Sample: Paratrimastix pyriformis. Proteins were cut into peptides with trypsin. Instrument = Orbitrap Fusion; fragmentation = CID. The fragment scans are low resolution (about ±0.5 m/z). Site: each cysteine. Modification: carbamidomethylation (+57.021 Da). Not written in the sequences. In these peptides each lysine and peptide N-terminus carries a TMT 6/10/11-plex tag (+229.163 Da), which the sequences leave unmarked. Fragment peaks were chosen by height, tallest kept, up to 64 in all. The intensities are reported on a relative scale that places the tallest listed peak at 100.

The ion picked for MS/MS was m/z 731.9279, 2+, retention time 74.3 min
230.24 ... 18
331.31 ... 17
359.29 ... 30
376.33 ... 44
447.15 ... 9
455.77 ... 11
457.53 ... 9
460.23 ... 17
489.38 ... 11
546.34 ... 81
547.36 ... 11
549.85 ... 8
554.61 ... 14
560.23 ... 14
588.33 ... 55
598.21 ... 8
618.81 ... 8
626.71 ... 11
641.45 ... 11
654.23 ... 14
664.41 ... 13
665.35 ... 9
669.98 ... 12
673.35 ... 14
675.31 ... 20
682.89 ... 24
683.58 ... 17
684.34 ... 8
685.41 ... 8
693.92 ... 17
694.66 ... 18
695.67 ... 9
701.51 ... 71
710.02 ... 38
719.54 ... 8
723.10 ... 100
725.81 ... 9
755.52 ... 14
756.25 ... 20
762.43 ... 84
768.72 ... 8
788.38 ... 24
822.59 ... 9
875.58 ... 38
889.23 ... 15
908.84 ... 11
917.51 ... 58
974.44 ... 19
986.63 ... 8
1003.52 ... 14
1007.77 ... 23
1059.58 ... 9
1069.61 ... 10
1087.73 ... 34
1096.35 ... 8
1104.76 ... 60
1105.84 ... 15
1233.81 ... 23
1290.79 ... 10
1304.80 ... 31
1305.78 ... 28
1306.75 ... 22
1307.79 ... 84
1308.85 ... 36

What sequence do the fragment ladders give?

Precursor m/z = 731.9279, charge = 2+, neutral mass = 1461.841 Da.

y ions in order from the C-terminus, measured from water plus a proton (19.018):
y1 376.33: +357.31 = K(+229.16)
y2 489.38: +113.05 = L/I
y3 546.34: +56.96 = G
y4 675.31: +128.97 = E
y5 762.43: +87.12 = S
y6 875.58: +113.15 = L/I
y7 1003.52: +127.94 = Q
y8 1104.76: +101.24 = T
Step from the final y ion to the whole peptide (MH+): 358.09 = E with the terminal +229.16

b series, read from the N-terminus, starting from a proton (1.007):
b1 359.29: +358.28 = E with the terminal +229.16
b2 460.23: +100.94 = T
b3 588.33: +128.10 = Q
b4 701.51: +113.18 = L/I
b5 788.38: +86.87 = S
b6 917.51: +129.13 = E
b7 974.44: +56.93 = G
b8 1087.73: +113.29 = L/I
Last b -> MH+ - H2O (whole peptide): 357.11 = K(+229.16)

ETQISEGLK is the matched peptide, and its calculated mass is 1461.844 Da. The steps do not tell L from I, so the letters chosen there are not shown by the ladders.

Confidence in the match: secure
Explained peaks: a1 = 331.31 | b1 = 359.29 | y1 = 376.33 | b2 = 460.23 | y2 = 489.38 | y3 = 546.34 | y3 iso1 = 547.36 | a3 = 560.23 | b3 = 588.33 | y4 = 675.31 | b4 = 701.51 | precursor-H2O++ = 723.10 | y5 = 762.43 | b5 = 788.38 | y6 = 875.58 | b6 = 917.51 | b7 = 974.44 | y7-NH3 = 986.63 | y7 = 1003.52 | b8-H2O = 1069.61 | b8 = 1087.73 | y8 = 1104.76 | y8 iso1 = 1105.84